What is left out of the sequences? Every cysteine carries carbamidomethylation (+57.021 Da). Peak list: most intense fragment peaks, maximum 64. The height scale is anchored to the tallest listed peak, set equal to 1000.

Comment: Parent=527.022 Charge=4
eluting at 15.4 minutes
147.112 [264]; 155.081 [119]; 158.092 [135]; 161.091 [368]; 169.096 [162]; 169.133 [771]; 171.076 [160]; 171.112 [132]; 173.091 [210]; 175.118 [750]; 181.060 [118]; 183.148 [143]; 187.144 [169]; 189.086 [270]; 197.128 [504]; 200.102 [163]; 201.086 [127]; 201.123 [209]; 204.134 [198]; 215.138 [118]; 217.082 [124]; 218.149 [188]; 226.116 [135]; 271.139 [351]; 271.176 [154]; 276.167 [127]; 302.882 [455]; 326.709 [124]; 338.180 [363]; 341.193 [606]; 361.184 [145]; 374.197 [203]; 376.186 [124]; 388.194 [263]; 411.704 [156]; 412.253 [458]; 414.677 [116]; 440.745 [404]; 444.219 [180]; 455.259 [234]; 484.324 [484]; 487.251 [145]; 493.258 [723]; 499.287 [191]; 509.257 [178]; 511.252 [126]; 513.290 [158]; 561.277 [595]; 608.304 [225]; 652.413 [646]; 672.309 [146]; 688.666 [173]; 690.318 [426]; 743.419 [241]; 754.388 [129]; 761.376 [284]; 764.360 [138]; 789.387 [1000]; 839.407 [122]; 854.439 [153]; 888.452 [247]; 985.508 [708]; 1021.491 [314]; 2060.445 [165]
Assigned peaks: 147.11: y1 +K | 204.13: y2 +G | 341.19: y3 +H | 561.28: y5 +GY | 690.32: y6 +E | 789.39: y7 +V | 888.45: y8 +V | 985.51: y9 +P | 493.26: y9 2+ | 189.09: b2 +ST | 376.19: b7 2+ | 411.70: b8 2+ +A | 1021.49: b11 +AAG | 511.25: b11 2+ | 672.31: y6-H2O | 171.08: b2-H2O | 161.09: a2 | 200.10: internal AAG | 271.14: internal AAAG
Rank 1: STSKSIM(ox)AAAGVPVVEGYHGK (99%)
Elemental formula: C91H149N25O30S; Share of listed intensity explained: 39%; Bonds covered: 12 of 20; Species: Mus musculus; Residues whose order the peaks leave open: S1-T2, S3-M7, A9-G11, G17-Y18

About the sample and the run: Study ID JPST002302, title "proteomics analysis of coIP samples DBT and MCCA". Biological source: Mus musculus. Experimental condition: genotype: wild type; treatment: anti-MCCA antibody pull-down. Protease used: trypsin. Spectra from Q Exactive, fragmentation method HCD.